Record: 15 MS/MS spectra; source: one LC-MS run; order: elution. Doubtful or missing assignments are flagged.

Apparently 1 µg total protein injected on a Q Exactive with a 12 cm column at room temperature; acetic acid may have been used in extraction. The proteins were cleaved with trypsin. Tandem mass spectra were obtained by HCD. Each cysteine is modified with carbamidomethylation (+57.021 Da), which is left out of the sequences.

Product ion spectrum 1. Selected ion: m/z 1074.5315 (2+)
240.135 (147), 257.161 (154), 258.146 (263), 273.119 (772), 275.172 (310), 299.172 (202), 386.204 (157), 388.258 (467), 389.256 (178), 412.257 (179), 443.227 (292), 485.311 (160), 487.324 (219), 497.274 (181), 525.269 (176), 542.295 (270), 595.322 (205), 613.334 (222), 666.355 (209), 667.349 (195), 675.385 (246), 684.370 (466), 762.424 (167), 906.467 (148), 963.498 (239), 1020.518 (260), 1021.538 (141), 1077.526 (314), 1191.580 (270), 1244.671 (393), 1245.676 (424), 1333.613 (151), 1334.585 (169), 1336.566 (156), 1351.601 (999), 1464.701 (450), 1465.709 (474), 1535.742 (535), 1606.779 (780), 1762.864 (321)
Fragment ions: 275.172 = y2, 388.258 = y3, 487.324 = y4, 675.385 = y6, 762.424 = y7, 906.467 = y9, 963.498 = y10, 1020.518 = y11, 1077.526 = y12, 1191.580 = y13, 1351.601 = y14, 1464.701 = y15, 1535.742 = y16, 1606.779 = y17, 1762.864 = y19, 273.119 = b3, 386.204 = b4, 443.227 = b5, 542.295 = b6, 613.334 = b7, 684.370 = b8, 257.161 = y2-H2O, 258.146 = y2-NH3, 1333.613 = y14-H2O, 1334.585 = y14-NH3, 525.269 = b6-NH3, 595.322 = b7-H2O, 666.355 = b8-H2O, 667.349 = b8-NH3, 299.172 = internal-GQI, 1465.709 = y15+i
Hits: {"SGQIGVAAICNGGGGSSGMVIQK": "99%"}

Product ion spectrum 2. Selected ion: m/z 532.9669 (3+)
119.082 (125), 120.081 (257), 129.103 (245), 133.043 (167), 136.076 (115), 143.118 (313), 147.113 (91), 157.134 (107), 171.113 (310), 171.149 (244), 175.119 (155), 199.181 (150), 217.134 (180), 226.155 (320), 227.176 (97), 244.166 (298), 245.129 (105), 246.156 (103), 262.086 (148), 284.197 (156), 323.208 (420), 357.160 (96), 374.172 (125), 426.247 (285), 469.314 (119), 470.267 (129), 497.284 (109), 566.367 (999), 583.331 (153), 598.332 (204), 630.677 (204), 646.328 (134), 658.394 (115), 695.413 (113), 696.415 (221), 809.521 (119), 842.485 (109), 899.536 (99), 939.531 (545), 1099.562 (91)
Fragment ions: 147.113 = y1, 244.166 = y2, 469.314 = y4, 566.367 = y5, 695.413 = y6, 842.485 = y7, 939.531 = y8, 470.267 = y8(2+), 1099.562 = y9, 171.113 = b2, 284.197 = b3, 129.103 = y1-H2O, 143.118 = a2, 199.181 = internal-IL-CO, 217.134 = internal-PF-CO, 227.176 = internal-IL, 245.129 = internal-PF, 262.086 = internal-TC, 323.208 = internal-PPK, 374.172 = internal-PFE, 120.081 = imm F, 133.043 = imm C(cam)
Hits: {"VAILTCPFEPPKPK": "99%"}
Apparently also in the isolation window: KPVVSFIAGVTAPPGR (3+, m/z 532.65): 175.119 = y1, 226.155 = b2, 426.247 = y4, 497.284 = y5, 598.332 = y6, 658.394 = b6, 899.536 = b9

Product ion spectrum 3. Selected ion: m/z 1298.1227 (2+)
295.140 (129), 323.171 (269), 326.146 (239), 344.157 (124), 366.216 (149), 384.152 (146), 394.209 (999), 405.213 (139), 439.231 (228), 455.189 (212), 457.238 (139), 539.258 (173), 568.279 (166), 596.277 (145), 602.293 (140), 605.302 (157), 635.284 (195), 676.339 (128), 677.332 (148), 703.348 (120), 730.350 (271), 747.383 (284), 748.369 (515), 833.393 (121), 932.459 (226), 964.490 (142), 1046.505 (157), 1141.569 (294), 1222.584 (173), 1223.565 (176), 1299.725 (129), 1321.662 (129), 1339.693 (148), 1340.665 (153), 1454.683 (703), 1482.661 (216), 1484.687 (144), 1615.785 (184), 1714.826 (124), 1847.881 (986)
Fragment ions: 1454.683 = y17, 1847.881 = y22, 405.213 = b3, 677.332 = b7, 748.369 = b8, 1141.569 = b13, 602.293 = b6-H2O, 730.350 = b8-H2O, 323.171 = internal-GAPP, 344.157 = internal-QSAG, 394.209 = internal-PPGAA
Hits: {"LYQSAGGAPPGAAPGGAAGGAGGPTIEEVD": "60%", "anything else": "40%"}

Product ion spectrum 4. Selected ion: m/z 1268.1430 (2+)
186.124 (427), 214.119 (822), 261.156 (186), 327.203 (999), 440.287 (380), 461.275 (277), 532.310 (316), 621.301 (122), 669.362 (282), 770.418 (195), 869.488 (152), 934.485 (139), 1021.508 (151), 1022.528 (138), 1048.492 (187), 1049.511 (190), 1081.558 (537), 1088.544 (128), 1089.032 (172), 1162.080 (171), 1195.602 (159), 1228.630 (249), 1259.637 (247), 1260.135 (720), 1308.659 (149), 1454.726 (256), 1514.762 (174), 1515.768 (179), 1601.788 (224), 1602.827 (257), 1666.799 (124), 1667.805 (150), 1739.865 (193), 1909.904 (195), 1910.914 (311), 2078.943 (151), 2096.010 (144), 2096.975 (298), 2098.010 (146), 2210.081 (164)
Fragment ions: 261.156 = y2, 461.275 = y4, 532.310 = y5, 669.362 = y6, 770.418 = y7, 869.488 = y8, 1081.558 = y10, 1228.630 = y11, 1514.762 = y14, 1601.788 = y15, 1909.904 = y18, 2096.010 = y19, 1048.492 = y19(2+), 214.119 = b2, 327.203 = b3, 440.287 = b4, 934.485 = b8, 1021.508 = b9, 1454.726 = b13, 1666.799 = b15, 1088.544 = b20(2+), 2078.943 = y19-NH3, 186.124 = a2, 1259.637 = prec-NH3(2+), 621.301 = internal-PDVTHA, 1260.135 = prec-NH3(2+)+i, 1515.768 = y14+i, 1667.805 = b15+i, 1910.914 = y18+i
Hits: {"NVIIWGNHSGTQFPDVTHATVNK": "99%"}

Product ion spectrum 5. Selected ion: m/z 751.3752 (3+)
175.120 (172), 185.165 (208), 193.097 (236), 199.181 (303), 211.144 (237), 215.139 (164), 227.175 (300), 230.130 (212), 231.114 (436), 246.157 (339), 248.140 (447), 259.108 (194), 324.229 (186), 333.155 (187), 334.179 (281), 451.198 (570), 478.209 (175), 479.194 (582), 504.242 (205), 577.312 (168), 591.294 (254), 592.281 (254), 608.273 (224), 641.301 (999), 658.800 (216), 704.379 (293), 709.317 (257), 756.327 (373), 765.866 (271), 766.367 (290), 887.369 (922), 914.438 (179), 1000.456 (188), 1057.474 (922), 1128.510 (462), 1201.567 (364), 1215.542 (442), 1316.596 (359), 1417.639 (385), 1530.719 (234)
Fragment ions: 175.120 = y1, 246.157 = y2, 504.242 = y4, 641.301 = y5, 756.327 = y6, 887.369 = y7, 1000.456 = y8, 1057.474 = y9, 1128.510 = y10, 1215.542 = y11, 608.273 = y11(2+), 1316.596 = y12, 658.800 = y12(2+), 1417.639 = y13, 709.317 = y13(2+), 1530.719 = y14, 765.866 = y14(2+), 333.155 = b3, 259.108 = b2-NH3, 478.209 = b4-H2O, 479.194 = b4-NH3, 591.294 = b5-H2O, 592.281 = b5-NH3, 704.379 = b6-H2O, 248.140 = a2, 199.181 = internal-LI-CO, 215.139 = internal-LT, 227.175 = internal-LI, 334.179 = internal-GYL, 766.367 = y14(2+)+i
Hits: {"QFGYLILTTSAGIMDHEEAR": "99%"}

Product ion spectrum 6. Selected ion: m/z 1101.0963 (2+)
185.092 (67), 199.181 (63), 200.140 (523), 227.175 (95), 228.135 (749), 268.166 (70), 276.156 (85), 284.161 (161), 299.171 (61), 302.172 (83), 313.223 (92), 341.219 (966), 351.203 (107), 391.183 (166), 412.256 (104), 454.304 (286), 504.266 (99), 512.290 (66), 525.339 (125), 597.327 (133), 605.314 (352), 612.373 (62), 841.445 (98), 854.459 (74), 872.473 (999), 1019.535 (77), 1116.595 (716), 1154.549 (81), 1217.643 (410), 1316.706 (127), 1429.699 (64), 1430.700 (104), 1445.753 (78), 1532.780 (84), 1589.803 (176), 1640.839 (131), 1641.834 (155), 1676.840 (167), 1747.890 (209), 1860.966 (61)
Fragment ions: 276.156 = y2, 391.183 = y3, 504.266 = y4, 605.314 = y5, 872.473 = y8, 1019.535 = y9, 1116.595 = y10, 1217.643 = y11, 1316.706 = y12, 1445.753 = y13, 1532.780 = y14, 1589.803 = y15, 1676.840 = y16, 1747.890 = y17, 1860.966 = y18, 228.135 = b2, 341.219 = b3, 454.304 = b4, 525.339 = b5, 612.373 = b6, 854.459 = y8-H2O, 200.140 = a2, 313.223 = a3, 199.181 = internal-IL-CO, 227.175 = internal-IL, 268.166 = internal-PGI, 512.290 = internal-PFPGI, 597.327 = internal-PGITID
Hits: {"NILIASGSEVTPFPGITIDEK": "99%"}

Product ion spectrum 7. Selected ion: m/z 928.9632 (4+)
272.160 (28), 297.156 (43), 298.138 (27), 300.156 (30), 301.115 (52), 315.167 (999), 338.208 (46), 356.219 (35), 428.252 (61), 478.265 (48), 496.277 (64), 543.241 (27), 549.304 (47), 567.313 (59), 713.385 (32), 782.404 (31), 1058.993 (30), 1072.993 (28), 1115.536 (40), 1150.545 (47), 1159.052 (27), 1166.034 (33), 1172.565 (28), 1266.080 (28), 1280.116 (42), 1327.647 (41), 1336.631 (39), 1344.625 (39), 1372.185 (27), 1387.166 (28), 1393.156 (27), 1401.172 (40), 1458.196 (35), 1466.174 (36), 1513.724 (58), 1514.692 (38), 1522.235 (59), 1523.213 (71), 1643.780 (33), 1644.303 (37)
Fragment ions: 315.167 = y3, 428.252 = y4, 356.219 = b3, 713.385 = b7, 1058.993 = b20(2+), 1115.536 = b21(2+), 1280.116 = b24(2+), 1372.185 = b26(2+), 1522.235 = b29(2+), 297.156 = y3-H2O, 298.138 = y3-NH3, 338.208 = b3-H2O, 496.277 = b5-H2O, 567.313 = b6-H2O, 782.404 = b8-H2O, 1327.647 = b25-H2O(2+), 1513.724 = b29-NH3(2+), 272.160 = internal-LGT, 300.156 = internal-GEI, 301.115 = internal-DGQ
Hits: {"EILGTAQSVGCTIDGQHPHDIIESIANGEIEIPAQ": "90%"}

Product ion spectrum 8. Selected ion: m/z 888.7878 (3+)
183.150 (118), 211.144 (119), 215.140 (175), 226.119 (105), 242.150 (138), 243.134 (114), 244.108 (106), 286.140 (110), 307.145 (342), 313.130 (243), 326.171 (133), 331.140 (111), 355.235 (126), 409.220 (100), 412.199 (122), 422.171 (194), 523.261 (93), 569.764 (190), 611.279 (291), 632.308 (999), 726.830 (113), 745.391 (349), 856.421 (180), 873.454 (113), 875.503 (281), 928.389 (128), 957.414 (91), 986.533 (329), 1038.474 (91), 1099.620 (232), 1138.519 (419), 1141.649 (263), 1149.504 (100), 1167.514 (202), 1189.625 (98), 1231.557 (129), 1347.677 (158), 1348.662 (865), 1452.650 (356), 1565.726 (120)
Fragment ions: 307.145 = y2, 422.171 = y3, 632.308 = y5, 745.391 = y6, 873.454 = y7, 986.533 = y8, 1099.620 = y9, 243.134 = b2, 1038.474 = b9, 1167.514 = b10, 1452.650 = b13, 726.830 = b13(2+), 1565.726 = b14, 856.421 = y7-NH3, 1149.504 = b10-H2O, 215.140 = a2, 183.150 = internal-LP-CO, 211.144 = internal-LP, 242.150 = internal-IQ, 286.140 = internal-IDG, 326.171 = internal-PLD, 355.235 = internal-IIQ
Hits: {"EIMALNHDNEIDGIIIQLPLDCK": "99%"}

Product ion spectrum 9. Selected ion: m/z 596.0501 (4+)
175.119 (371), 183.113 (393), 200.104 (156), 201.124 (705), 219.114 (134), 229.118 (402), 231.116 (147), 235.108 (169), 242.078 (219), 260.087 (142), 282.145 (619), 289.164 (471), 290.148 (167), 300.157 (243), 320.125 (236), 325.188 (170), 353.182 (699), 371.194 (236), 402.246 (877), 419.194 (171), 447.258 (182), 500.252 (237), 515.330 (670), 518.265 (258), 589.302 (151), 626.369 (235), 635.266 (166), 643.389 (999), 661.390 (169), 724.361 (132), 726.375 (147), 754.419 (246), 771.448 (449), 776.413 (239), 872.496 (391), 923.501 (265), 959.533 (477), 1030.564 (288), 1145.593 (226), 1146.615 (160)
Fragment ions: 175.119 = y1, 289.164 = y2, 402.246 = y3, 515.330 = y4, 643.389 = y5, 771.448 = y6, 872.496 = y7, 959.533 = y8, 1030.564 = y9, 1145.593 = y10, 229.118 = b2, 300.157 = b3, 371.194 = b4, 518.265 = b5, 589.302 = b6, 626.369 = y5-NH3, 754.419 = y6-NH3, 282.145 = b3-H2O, 353.182 = b4-H2O, 500.252 = b5-H2O, 201.124 = a2, 200.104 = internal-AQ, 219.114 = internal-AF, 242.078 = internal-GSD-H2O, 260.087 = internal-GSD, 290.148 = internal-AAF
Hits: {"EVAAFAQFGSDLDASTQQLLNR": "99%"}

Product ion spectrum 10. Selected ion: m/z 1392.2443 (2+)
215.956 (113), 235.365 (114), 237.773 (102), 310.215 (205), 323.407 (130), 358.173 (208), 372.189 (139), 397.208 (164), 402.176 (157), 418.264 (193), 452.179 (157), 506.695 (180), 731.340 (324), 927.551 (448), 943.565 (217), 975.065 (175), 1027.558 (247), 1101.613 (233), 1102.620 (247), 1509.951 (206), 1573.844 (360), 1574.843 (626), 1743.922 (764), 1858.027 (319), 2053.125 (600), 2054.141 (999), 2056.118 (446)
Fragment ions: 418.264 = y4, 927.551 = y9, 1101.613 = y11, 1573.844 = y15, 1743.922 = y17, 2053.125 = y20, 372.189 = b4, 731.340 = b7, 358.173 = internal-SNGV, 397.208 = internal-PAEV, 402.176 = internal-WQS, 1102.620 = y11+i, 1574.843 = y15+i, 2054.141 = y20+i
Hits: {"LSNGVEMPVIGLGTWQSSPAEVITAVK": "90%"}

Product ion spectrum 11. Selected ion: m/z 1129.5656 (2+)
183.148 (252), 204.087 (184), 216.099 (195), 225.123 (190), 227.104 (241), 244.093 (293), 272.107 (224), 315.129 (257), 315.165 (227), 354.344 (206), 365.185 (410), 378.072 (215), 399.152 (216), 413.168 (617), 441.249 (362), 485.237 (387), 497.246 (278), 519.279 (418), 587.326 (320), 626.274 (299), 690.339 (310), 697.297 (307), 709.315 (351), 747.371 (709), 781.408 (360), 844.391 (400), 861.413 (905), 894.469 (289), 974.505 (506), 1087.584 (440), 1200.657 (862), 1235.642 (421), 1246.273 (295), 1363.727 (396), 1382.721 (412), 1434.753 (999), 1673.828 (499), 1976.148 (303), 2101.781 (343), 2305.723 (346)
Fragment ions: 365.185 = y3, 690.339 = y6, 747.371 = y7, 861.413 = y8, 974.505 = y9, 1087.584 = y10, 485.237 = b5, 844.391 = y8-NH3, 1363.727 = y12-H2O, 626.274 = b7-NH3, 315.129 = internal-ANE
Hits: {"AVANETGSFFFLINGPEVMSK": "90%"}

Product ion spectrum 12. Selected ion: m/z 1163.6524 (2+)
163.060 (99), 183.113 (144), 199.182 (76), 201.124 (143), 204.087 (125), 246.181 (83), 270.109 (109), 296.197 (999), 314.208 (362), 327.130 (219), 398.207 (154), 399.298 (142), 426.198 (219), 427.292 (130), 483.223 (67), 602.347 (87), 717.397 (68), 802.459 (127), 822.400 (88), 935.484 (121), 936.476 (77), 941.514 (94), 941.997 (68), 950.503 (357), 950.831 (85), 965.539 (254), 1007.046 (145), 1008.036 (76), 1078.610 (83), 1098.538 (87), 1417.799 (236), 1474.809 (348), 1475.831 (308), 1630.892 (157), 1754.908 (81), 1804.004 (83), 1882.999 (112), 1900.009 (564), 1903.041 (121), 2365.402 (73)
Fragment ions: 246.181 = y2, 602.347 = y5, 802.459 = y7, 965.539 = y8, 1078.610 = y9, 1417.799 = y12, 1474.809 = y13, 1630.892 = y15, 1900.009 = y18, 950.503 = y18(2+), 1007.046 = y19(2+), 201.124 = b2, 314.208 = b3, 427.292 = b4, 1882.999 = y18-NH3, 941.514 = y18-H2O(2+), 941.997 = y18-NH3(2+), 183.113 = b2-H2O, 296.197 = b3-H2O, 399.298 = a4, 270.109 = internal-PGD, 327.130 = internal-PGDG, 426.198 = internal-PGDGV, 483.223 = internal-PGDGVG
Hits: {"VTIIPGDGVGPELIYTVQDIVK": "99%"}

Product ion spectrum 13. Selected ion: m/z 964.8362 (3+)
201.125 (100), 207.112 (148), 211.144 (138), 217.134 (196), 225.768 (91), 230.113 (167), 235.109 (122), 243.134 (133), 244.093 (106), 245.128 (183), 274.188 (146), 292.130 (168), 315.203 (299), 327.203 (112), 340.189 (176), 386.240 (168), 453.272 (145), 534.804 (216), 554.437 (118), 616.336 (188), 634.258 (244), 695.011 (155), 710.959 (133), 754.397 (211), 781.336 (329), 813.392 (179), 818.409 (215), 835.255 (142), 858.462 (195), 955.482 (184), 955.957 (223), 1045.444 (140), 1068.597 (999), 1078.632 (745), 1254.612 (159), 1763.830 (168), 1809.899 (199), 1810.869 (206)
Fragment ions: 315.203 = y3, 386.240 = y4, 616.336 = y6, 858.462 = y8, 1068.597 = y10, 534.804 = y10(2+), 235.109 = b2, 292.130 = b3, 818.409 = b8, 201.125 = y2-NH3, 207.112 = a2, 327.203 = internal-LNV, 340.189 = internal-PLE, 453.272 = internal-IPLE, 781.336 = internal-PFCTQF
Hits: {"SFGAELNVLPFCTQFIPLEITEAPAK": "90%"}

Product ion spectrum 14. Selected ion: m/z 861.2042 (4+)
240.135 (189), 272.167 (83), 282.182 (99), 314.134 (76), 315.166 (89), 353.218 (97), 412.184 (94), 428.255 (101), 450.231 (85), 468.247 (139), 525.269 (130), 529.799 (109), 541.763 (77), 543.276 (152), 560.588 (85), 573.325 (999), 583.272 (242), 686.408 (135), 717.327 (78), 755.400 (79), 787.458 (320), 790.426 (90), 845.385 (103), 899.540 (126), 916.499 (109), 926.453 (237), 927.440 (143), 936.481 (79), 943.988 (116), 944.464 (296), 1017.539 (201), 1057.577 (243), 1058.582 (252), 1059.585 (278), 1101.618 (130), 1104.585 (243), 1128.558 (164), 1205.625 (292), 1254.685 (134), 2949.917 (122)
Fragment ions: 573.325 = y5, 686.408 = y6, 787.458 = y7, 916.499 = y8, 1017.539 = y9, 1104.585 = y10, 1205.625 = y11, 943.988 = y18(2+), 543.276 = b5, 845.385 = b8, 944.464 = b9, 1128.558 = b11, 412.184 = b4-H2O, 525.269 = b5-H2O, 926.453 = b9-H2O, 927.440 = b9-NH3, 240.135 = internal-PAA, 282.182 = internal-LPA, 314.134 = internal-PES, 315.166 = internal-SLN, 353.218 = internal-LPAA, 468.247 = internal-PAALD, 583.272 = internal-PAALDD
Hits: {"EATQLMNGVLASLNLPAALDDVTSTETLPESLK": "90%"}

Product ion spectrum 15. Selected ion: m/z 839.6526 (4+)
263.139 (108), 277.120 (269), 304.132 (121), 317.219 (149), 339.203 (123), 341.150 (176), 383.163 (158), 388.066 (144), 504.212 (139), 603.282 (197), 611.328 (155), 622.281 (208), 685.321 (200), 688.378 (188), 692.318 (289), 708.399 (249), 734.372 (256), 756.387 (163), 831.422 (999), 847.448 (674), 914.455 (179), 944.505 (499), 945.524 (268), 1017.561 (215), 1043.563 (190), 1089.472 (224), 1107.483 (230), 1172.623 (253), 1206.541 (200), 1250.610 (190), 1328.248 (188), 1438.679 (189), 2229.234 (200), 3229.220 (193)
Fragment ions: 317.219 = y3, 831.422 = y8, 944.505 = y9, 1043.563 = y10, 1172.623 = y11, 692.318 = b7, 1107.483 = b11, 1206.541 = b12, 756.387 = y7-H2O, 304.132 = b3-H2O, 504.212 = b5-H2O, 603.282 = b6-H2O, 1089.472 = b11-H2O
Hits: {"YSAEAVANATEVTEDGIEDAFEVIGEQAEAVK": "90%"}